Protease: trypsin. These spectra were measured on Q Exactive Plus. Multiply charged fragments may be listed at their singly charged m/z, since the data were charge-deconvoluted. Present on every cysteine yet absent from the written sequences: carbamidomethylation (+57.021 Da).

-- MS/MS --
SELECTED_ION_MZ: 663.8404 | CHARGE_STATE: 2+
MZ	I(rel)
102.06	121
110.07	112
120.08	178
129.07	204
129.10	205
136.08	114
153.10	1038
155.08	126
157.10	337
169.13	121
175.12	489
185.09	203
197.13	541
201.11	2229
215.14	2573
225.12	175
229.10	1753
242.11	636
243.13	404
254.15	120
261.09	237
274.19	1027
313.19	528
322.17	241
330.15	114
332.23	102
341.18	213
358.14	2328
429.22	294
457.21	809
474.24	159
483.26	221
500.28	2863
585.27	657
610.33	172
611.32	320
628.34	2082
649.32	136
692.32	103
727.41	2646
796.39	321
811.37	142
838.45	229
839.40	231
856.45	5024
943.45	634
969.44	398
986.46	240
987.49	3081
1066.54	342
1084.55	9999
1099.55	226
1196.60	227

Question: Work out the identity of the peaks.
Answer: 175.12 is y(1) | 274.19 is y(2) | 500.28 is y(4) | 628.34 is y(5) | 727.41 is y(6) | 856.45 is y(7) | 987.49 is y(8) | 1084.55 is y(9) | 243.13 is b(2) | 483.26 is y(4)-NH3 | 610.33 is y(5)-H2O | 611.32 is y(5)-NH3 | 838.45 is y(7)-H2O | 1066.54 is y(9)-H2O | 225.12 is b(2)-H2O | 322.17 is b(3)-H2O | 102.06 is a(1) | 215.14 is a(2) | 201.11 is internal PM-CO | 229.10 is internal PM | 261.09 is internal ME | 358.14 is internal PME | 457.21 is internal PMEV | 585.27 is internal PMEVQ

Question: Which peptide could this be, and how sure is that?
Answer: EIPMEVQPEVR [99%]